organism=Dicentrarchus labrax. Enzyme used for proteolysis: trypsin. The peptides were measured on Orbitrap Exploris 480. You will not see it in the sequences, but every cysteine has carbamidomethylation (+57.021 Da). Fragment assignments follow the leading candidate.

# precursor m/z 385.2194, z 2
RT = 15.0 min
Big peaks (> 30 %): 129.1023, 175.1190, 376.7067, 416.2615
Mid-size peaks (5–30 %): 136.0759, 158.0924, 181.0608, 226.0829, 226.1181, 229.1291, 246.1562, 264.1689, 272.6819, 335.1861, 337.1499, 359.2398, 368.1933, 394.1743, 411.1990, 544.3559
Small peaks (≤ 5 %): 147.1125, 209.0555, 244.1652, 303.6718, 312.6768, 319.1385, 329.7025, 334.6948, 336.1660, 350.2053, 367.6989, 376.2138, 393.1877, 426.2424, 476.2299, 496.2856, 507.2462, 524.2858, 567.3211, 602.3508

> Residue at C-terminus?
R = arginine.

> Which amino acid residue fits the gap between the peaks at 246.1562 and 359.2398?
The observed gap, 113.0836, agrees with the residue mass of leucine or isoleucine (L/I), 113.0841.

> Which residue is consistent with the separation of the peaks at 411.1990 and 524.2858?
They sit 113.0868 apart, and that matches leucine or isoleucine (L/I) (residue mass 113.0841).

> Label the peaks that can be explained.
y1-NH3: 158.0924
y1: 175.1190
b2-NH3: 209.0555
b2: 226.0829
y2-NH3: 229.1291
y2: 246.1562
y5-NH3++: 264.1689
y5++: 272.6819
y6++: 329.7025
b3-H2O: 336.1660
b3-NH3: 337.1499
y3: 359.2398
p-H2O++: 376.2138
p-NH3++: 376.7067
b4-H2O: 393.1877
b4-NH3: 394.1743
b4: 411.1990
y4: 416.2615
a5: 496.2856
b5: 524.2858
y5: 544.3559

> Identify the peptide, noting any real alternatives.
- [-17.0265]-QNKGLAR 0.99

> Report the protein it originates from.
Inter-alpha-trypsin inhibitor heavy chain H3 (LOC127372598, A0A8C4HQP3), residues 468 to 474 (not unique: other genes encoding it, 13).